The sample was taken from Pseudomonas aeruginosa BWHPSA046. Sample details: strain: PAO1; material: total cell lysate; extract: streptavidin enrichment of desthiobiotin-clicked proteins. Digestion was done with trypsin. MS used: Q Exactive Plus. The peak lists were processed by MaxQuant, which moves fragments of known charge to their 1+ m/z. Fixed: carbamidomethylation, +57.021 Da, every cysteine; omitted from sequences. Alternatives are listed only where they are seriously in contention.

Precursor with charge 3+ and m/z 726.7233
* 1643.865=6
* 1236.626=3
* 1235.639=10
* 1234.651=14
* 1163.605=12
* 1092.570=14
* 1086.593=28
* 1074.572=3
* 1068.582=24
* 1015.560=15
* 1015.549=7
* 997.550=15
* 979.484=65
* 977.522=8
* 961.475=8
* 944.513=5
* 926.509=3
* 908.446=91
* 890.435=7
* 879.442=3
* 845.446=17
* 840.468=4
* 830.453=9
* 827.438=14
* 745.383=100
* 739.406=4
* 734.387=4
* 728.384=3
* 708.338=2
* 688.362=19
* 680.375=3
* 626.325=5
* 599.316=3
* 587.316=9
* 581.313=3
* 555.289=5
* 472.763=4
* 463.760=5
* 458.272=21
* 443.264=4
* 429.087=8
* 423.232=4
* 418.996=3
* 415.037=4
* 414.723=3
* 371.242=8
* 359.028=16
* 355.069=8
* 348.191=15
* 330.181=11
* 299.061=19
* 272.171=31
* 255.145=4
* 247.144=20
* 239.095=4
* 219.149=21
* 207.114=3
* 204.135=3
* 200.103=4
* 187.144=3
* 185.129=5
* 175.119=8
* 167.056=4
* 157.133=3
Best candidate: VFTIGGAQAVAALAYGTESVPR [0.99]
Modifications: none | Molecular formula: C98H156N26O30 | Calculated monoisotopic mass: 2177.1481 Da | Precursor error: +0.0 ppm | Cleavages seen: 15 of 21 | Stretches of unproven order: V1-F2, I4-A9
Fragment assignments: 175.119: y1; 272.171: y2; 371.242: y3; 458.272: y4; 587.316: y5; 688.362: y6; 745.383: y7; 908.446: y8; 979.484: y9; 1092.570: y10; 1163.605: y11; 1234.651: y12; 247.144: b2; 348.191: b3; 845.446: b9; 944.513: b10; 1015.560: b11; 1086.593: b12; 255.145: y2-NH3; 890.435: y8-H2O; 961.475: y9-H2O; 330.181: b3-H2O; 443.264: b4-H2O; 827.438: b9-H2O; 926.509: b10-H2O; 997.550: b11-H2O; 1068.582: b12-H2O; 219.149: a2; 157.133: int(AL-CO); 185.129: int(AL); 200.103: int(AQ)